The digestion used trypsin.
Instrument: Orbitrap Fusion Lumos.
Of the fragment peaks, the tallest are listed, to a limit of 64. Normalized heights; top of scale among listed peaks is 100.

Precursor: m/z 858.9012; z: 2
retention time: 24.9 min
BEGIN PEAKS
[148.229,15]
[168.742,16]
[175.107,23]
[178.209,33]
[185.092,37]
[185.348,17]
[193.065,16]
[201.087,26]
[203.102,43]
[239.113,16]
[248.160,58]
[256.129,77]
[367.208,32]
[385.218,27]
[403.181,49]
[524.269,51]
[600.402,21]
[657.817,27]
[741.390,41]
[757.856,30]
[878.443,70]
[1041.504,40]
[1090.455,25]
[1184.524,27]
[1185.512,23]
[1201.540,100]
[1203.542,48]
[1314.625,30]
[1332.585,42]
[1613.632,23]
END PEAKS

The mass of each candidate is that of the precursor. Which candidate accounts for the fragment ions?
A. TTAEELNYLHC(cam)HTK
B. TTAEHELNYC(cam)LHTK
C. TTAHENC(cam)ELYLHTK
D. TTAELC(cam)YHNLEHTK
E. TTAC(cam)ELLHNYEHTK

Result: D, TTAELC(cam)YHNLEHTK. b and y ions that find a matching peak: 8 for A, 8 for B, 5 for C, 14 for D and 7 for E.

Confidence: 99%
Peak identities: a2 175.11, b2-H2O 185.09, internal-AE 201.09, b2 203.10, internal-HT 239.11, y2 248.16, b3-H2O 256.13, y3-H2O 367.21, y3 385.22, b4 403.18, y10^2+ 657.82, y6 741.39, y12^2+ 757.86, y7 878.44, y8 1041.50, b9 1090.46, y9-NH3 1184.52, y9 1201.54, b10 1203.54, y10 1314.63, b11 1332.59